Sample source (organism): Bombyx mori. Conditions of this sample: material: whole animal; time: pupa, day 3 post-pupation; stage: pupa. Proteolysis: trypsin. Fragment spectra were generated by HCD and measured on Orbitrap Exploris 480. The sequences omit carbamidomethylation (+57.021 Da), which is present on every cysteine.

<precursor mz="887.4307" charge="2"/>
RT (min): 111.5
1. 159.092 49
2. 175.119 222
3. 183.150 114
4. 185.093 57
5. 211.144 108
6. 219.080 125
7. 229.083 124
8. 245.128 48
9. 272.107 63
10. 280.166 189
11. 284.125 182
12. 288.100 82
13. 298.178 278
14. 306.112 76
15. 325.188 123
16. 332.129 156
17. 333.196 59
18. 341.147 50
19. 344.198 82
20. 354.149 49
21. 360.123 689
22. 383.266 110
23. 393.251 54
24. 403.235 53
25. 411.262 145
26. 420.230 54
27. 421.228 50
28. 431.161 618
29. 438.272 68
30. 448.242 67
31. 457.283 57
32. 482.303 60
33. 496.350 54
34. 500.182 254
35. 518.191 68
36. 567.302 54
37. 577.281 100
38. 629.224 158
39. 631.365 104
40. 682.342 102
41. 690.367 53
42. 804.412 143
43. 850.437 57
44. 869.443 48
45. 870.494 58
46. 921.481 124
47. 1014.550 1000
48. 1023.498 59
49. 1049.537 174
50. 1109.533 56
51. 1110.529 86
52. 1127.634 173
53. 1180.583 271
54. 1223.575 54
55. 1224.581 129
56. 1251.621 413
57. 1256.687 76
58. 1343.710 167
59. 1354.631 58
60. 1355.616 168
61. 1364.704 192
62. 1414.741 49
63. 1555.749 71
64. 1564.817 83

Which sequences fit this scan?
[+42.0106]-ADMASEIPINIEDSVK
Chance of being right: 99%

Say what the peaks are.
183.150 -> internal IP-CO, 211.144 -> internal IP, 229.083 -> b2, 325.188 -> internal PIN, 332.129 -> a3, 360.123 -> b3, 431.161 -> b4, 438.272 -> internal IPIN, 448.242 -> y4, 500.182 -> b5-H2O, 518.191 -> b5, 577.281 -> y5, 629.224 -> b6-H2O, 682.342 -> internal PINIED, 690.367 -> y6, 804.412 -> y7, 1014.550 -> y9, 1127.634 -> y10, 1256.687 -> y11, 1343.710 -> y12, 1414.741 -> y13